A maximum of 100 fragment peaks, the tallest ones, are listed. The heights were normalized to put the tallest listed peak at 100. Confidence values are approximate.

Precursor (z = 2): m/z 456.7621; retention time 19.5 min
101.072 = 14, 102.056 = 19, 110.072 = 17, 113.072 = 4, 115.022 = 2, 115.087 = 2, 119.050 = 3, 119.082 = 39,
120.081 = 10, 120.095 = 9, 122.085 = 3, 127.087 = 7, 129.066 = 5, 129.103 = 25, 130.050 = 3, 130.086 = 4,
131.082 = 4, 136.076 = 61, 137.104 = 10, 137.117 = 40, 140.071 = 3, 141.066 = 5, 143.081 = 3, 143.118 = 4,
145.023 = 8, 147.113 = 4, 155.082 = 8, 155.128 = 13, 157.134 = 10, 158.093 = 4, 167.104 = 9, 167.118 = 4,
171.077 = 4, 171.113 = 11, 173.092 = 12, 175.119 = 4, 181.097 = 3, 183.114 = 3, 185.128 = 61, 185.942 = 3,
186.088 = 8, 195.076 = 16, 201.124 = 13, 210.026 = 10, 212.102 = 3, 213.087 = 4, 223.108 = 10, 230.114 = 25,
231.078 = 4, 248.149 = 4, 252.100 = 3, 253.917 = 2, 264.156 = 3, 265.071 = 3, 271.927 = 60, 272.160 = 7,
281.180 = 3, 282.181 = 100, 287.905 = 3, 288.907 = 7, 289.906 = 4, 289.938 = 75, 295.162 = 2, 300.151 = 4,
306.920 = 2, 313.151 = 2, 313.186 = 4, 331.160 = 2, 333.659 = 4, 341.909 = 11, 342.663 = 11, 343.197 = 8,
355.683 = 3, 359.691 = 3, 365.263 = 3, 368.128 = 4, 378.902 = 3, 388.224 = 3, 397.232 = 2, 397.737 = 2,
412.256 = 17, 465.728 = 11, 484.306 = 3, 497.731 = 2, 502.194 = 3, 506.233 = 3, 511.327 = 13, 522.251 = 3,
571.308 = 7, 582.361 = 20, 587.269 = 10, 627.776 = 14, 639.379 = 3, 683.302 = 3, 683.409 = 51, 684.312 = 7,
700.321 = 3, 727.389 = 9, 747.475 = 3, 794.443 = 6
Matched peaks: 185.13 = y1 +R[Label:13C(6)15N(4)], 313.19 = y2 +Q, 412.26 = y3 +V, 511.33 = y4 +V, 582.36 = y5 +A, 683.41 = y6 +T, 230.11 = b2 +TQ, 331.16 = b3 +T, 167.12 = y1-18, 794.44 = y7-17, 397.23 = y7-18^2, 212.10 = b2-18, 213.09 = b2-17, 313.15 = b3-18, 101.07 = Q immonium, 397.74 = y7-18^2 M+1
Peptide: TQTAVVQR[Label:13C(6)15N(4)]
Conf.: 99%
Theoretical neutral mass: 911.5064 Da | Precursor error: +3.6 ppm | Cleavages seen: 6 of 7 | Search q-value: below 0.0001 | Neutral mass: 911.510 Da

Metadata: The sample: organism: Homo sapiens; hepatitis C virus; strain: Huh7.5; material: cell lysate streptavidin pull-down; extract: biotinylated proteins, streptavidin enrichment, in-gel trypsin digest. The sample was digested using trypsin. Mass spectrometer Q Exactive, fragmentation HCD.